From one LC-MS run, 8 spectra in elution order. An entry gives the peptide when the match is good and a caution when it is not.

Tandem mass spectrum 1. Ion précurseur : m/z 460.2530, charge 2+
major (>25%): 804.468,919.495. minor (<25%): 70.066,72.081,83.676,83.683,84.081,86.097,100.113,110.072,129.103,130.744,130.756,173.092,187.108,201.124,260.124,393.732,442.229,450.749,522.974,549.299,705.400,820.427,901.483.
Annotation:
V immonium	72.08
a2	187.11
y7-H2O++	393.73
y5	549.30
y6	705.40
y7	804.47
precursor	919.50
Potential peptides:
1) DVRSRTSV [more likely than not]

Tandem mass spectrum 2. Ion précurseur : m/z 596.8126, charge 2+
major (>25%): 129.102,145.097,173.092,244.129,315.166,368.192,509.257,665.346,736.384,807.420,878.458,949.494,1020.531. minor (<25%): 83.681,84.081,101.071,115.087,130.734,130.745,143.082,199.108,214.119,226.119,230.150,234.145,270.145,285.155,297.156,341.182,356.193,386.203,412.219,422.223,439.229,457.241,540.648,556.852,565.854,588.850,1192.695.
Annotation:
K-NH3 immonium	84.08
internal AA-CO	115.09
internal AA	143.08
a2	145.10
b2	173.09
internal AAA	214.12
b3-H2O	226.12
internal TK	230.15
y2	234.15
b3	244.13
internal AAAA	285.16
b4-H2O	297.16
b4	315.17
b5-H2O	368.19
b5	386.20
y4	422.22
b6-H2O	439.23
b6	457.24
y5	509.26
y7	665.35
y8	736.38
y9	807.42
y10	878.46
y11	949.49
y12	1020.53
Potential peptides:
1) TAAAAAAGVSSTKS [almost certain]
Formula: C48H85N15O20

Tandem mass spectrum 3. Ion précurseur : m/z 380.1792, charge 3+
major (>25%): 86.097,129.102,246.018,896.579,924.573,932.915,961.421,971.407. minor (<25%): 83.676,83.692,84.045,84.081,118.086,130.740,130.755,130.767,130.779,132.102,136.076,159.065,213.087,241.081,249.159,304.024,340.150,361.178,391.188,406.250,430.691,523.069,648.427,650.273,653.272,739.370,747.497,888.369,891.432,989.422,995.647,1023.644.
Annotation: none
Potential peptides: no peptide assigned

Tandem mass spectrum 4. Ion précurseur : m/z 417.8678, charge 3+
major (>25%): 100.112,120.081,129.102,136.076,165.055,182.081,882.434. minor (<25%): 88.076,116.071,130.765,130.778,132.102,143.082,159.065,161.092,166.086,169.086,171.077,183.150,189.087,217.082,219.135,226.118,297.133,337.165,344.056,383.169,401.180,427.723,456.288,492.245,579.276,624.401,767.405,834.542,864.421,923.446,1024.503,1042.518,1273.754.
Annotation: none
Potential peptides: unassigned

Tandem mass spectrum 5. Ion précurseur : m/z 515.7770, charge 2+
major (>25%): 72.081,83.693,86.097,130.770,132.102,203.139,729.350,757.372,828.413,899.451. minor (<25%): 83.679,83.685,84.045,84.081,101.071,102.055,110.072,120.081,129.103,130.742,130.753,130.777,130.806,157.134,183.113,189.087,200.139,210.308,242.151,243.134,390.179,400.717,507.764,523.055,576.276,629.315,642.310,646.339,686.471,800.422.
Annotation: none
Potential peptides: no reliable match

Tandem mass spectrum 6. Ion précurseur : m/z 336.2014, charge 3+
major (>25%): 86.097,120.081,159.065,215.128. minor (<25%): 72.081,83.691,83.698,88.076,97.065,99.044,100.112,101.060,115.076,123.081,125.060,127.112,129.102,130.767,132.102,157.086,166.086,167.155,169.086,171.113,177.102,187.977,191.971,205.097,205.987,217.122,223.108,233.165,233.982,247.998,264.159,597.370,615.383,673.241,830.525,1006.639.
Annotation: none
Potential peptides: no reliable match

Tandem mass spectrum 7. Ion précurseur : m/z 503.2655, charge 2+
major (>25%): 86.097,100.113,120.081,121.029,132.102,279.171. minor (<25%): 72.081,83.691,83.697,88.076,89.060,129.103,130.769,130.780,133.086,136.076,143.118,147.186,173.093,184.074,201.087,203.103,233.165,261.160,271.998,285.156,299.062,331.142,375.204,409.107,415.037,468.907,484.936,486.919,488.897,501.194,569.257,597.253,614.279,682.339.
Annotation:
L/I immonium	86.10
F immonium	120.08
y1	132.10
a2	173.09
b2	201.09
y2-H2O	261.16
y2	279.17
internal NGL	285.16
b5	501.19
b6-NH3	597.25
b6	614.28
Potential peptides:
1) AEENGLLFL [more likely than not]
2) NEQELLFL [less likely]
The evidence is split between these peptides.

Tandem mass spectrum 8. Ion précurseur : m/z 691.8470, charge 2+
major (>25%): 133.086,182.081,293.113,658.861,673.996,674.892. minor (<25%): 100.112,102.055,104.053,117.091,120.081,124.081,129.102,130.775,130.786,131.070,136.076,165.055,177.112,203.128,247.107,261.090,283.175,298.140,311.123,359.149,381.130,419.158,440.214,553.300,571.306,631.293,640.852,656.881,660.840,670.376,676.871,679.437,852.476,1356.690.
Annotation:
E immonium	102.06
M immonium	104.05
Y immonium	136.08
y1	182.08
y2-H2O	293.11
b3-H2O	298.14
y2	311.12
b7	670.38
b9-H2O	852.48
Potential peptides:
1) VSELAGLLSAMEY [highly likely]
Formula: C61H99N13O21S

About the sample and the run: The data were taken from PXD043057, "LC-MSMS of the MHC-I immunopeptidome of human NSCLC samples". The sample comes from Homo sapiens. Proteogenomic study of the MHC class I immunopeptidome of primary non-small cell lung cancer tumors, using sample-specific RNA-seq databases to identify MHC I-associated peptides and classify them as mutated or unmutated tumor antigens. All runs are tumor samples from individual patients, some injected twice, with no treatment or control groups. Experimental condition: material: lung tumor tissue; clinical group: non-small cell lung carcinoma; extract: MHC class I immunoprecipitation (W6/32), eluted peptides. The spectra come from peptides that were not subjected to protease digestion. Spectrometer: orbitrap.